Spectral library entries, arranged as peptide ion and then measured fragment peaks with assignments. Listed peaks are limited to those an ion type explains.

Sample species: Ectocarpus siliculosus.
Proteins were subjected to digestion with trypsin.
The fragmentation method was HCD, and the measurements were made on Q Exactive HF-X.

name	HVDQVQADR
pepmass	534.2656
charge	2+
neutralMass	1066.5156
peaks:
84.045 → 1604 Imm-Q-NH3
110.072 → 10000 Imm-H
175.120 → 6157 y1
209.140 → 8570 a2
237.135 → 5568 b2
716.370 → 1455 y6
831.398 → 6933 y7
930.464 → 3055 y8
Reliability: 99%

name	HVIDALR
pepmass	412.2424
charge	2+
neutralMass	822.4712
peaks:
72.082 → 10000 Imm-V
86.097 → 1936 Imm-L/I
110.072 → 2502 Imm-H
158.093 → 271 y1-NH3
175.119 → 993 y1
209.140 → 1437 a2
237.135 → 693 b2
359.242 → 492 y3
587.351 → 787 y5
686.422 → 328 y6
Reliability: 95%

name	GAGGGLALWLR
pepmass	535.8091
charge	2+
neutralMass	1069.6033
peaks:
86.097 → 10000 Imm-L/I
101.071 → 4242 a2
129.066 → 4053 b2
159.091 → 1348 Imm-W
175.119 → 3554 y1
186.088 → 1111 b3
288.203 → 1354 y2
474.283 → 2982 y3
587.367 → 3266 y4
658.404 → 6247 y5
771.490 → 1317 y6
828.510 → 1691 y7
942.550 → 2899 y9
Reliability: 99%